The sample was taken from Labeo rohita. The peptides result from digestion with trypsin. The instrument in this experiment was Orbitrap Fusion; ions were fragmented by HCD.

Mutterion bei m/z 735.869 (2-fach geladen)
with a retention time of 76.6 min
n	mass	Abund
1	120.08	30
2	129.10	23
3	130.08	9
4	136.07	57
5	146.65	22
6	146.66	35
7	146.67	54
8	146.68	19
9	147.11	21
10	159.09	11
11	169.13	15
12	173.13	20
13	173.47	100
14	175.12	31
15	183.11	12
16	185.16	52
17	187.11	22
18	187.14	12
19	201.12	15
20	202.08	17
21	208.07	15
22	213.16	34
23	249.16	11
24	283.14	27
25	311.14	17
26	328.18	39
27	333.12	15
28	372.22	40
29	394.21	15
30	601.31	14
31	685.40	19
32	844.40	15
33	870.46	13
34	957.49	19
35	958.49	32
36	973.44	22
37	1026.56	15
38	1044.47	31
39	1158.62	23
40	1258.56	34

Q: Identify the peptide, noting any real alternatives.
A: LVDVAEMNYFAAK
P(correct): 0.99

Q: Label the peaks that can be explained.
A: imm(F) at 120.08 | y1-H2O+ at 129.10 | y1-NH3+ at 130.08 | imm(Y) at 136.07 | y1+ at 147.11 | a2+ at 185.16 | y2-NH3+ at 201.12 | b2+ at 213.16 | b3+ at 328.18 | y7+ at 844.40 | y8+ at 973.44 | y9+ at 1044.47 | y11+ at 1258.56

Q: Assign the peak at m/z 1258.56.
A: Assignment for m/z 1258.56: y11+, i.e. the last 11 residues (DVAEMNYFAAK), charge 1+.

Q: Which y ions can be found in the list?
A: y1, y7, y8, y9 and y11.